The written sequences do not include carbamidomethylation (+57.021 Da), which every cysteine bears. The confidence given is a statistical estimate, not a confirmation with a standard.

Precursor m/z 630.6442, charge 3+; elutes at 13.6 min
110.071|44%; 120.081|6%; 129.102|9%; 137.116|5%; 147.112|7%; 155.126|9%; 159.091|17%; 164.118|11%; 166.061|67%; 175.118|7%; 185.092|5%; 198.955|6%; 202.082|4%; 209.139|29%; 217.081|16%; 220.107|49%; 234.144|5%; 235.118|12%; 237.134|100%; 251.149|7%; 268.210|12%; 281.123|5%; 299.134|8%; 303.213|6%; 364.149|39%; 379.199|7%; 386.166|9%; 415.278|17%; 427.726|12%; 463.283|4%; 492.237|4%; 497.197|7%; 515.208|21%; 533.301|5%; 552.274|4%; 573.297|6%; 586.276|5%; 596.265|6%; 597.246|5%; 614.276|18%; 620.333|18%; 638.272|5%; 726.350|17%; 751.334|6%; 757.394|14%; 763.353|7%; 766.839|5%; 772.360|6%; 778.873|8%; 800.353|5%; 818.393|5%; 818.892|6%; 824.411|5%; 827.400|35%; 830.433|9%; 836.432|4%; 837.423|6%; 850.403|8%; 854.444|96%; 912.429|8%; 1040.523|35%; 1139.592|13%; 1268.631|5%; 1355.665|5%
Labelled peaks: b2 237.134 | y7 854.444 | H immonium 110.071 | y8 1040.523 | y14^2 827.400 | a2 209.139 | internal PSNSE 515.208 | y5 620.333 | internal PSNSEV 614.276 | W immonium 159.091 | y12-H2O^2 726.350 | internal SE 217.081 | y6 757.394 | y9 1139.592 | internal HP 235.118 | y7^2 427.726 | internal PSNS 386.166 | y1-H2O 129.102 | y13^2 778.873 | internal PSN 299.134 | b8 850.403 | y1 147.112 | y6^2 379.199 | b7 751.334 | y7-NH3 837.423 | y2 303.213 | y14-NH3^2 818.892 | internal PS 185.092 | y4 533.301 | internal PSN-H2O 281.123 | y14-H2O^2 818.393 | y10 1268.631 | y11 1355.665 | y7-H2O 836.432 | internal SN 202.082
Suggested sequence: VHPSNSEVWPHSTERK, 0.99
Elemental formula: C82H124N26O26 | Calculated monoisotopic mass: 1888.9180 Da | Error: -3.8 ppm

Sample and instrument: Derived from Homo sapiens. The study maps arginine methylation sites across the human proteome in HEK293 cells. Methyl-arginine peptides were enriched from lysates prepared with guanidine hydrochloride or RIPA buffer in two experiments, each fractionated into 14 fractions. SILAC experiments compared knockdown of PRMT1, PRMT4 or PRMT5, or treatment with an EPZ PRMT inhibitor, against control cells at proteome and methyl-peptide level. Peptides were produced with trypsin as the protease. Fragment ions were generated by HCD.